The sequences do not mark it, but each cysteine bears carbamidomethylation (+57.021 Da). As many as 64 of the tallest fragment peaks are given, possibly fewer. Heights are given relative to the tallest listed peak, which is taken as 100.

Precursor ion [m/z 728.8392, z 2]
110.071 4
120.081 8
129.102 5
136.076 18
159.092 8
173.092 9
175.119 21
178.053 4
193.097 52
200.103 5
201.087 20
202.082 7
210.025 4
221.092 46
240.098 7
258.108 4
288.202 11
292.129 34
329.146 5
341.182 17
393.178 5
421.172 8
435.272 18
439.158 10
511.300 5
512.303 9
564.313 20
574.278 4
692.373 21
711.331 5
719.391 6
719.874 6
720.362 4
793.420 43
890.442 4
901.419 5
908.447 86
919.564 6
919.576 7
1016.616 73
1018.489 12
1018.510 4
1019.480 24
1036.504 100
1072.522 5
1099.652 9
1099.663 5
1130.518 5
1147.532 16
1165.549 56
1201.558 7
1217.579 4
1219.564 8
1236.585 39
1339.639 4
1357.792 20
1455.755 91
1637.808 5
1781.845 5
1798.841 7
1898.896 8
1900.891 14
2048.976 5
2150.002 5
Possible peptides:
- GYAQ[+0.9840]QDTQEFLR (0.99)
Molecular formula: C63H93N17O23 | Precursor error: +0.6 ppm | Cleavages seen: 10 of 11 | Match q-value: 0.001 | From protein: Ubiquitin carboxyl-terminal hydrolase 20 (USP20, Q9Y2K6) | Position in protein: 226-237 | Species: Homo sapiens | Precursor neutral mass: 1455.664 Da | Order taken from the database: G1-Y2
Ion assignments:
  175.119 y1
  288.202 y2
  435.272 y3
  564.313 y4
  692.373 y5
  793.420 y6
  908.447 y7
  1036.504 y8
  1165.549 y9
  1236.585 y10
  221.092 b2
  292.129 b3
  421.172 b4
  890.442 y7-H2O
  1018.489 y8-H2O
  1019.480 y8-NH3
  1147.532 y9-H2O
  574.278 y9-H2O++
  1219.564 y10-NH3
  193.097 a2
  393.178 a4
  173.092 int(AQ[+0.9840]-CO)
  201.087 int(AQ[+0.9840])
  258.108 int(Q[+0.9840]Q)
  329.146 int(AQ[+0.9840]Q)
  120.081 imm. F
  136.076 imm. Y

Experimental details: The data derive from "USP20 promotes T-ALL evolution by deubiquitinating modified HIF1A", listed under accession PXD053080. The origin of the sample is Homo sapiens. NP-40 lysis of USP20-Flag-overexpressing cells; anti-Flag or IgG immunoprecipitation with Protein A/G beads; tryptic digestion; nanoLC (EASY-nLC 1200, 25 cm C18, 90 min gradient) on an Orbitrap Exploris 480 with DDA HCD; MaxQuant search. Sample details: material: cell lysate immunoprecipitate; genotype: USP20-Flag overexpression; treatment: anti-Flag (USP20-Flag) pull-down. The protease used was trypsin. The instrument used was Orbitrap Exploris 480. These are deconvoluted peaks, so an ion of higher charge, the precursor included, can appear at its 1+ m/z.